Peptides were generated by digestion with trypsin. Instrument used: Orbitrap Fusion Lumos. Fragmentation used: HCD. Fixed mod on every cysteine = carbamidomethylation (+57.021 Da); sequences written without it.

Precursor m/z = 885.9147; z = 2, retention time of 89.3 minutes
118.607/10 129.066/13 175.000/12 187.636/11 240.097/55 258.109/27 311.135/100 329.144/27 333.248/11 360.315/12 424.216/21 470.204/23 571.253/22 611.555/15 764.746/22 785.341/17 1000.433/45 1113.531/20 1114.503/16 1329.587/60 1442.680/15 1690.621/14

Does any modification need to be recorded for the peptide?
No, none.

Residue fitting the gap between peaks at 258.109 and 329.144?
The gap is 71.035, which matches alanine (A), residue mass 71.037.

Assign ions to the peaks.
y3 at 470.204; y4 at 571.253; y6 at 785.341; y8 at 1000.433; y9 at 1113.531; y11 at 1329.587; y12 at 1442.680; b2 at 258.109; b3 at 329.144; b2-H2O at 240.097; b3-H2O at 311.135; b4-H2O at 424.216

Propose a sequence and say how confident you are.
EQALSELSQDVTCYK
Conf.: 99%
Alternative assignments: none found

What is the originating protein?
Kinesin-like protein KIF20B (Kif20b, Q80WE4), residues 1100 to 1114.

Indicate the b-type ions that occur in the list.
b2 and b3.

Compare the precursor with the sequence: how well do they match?
That is an error of +0.4 ppm, since the calculated m/z is 885.9144.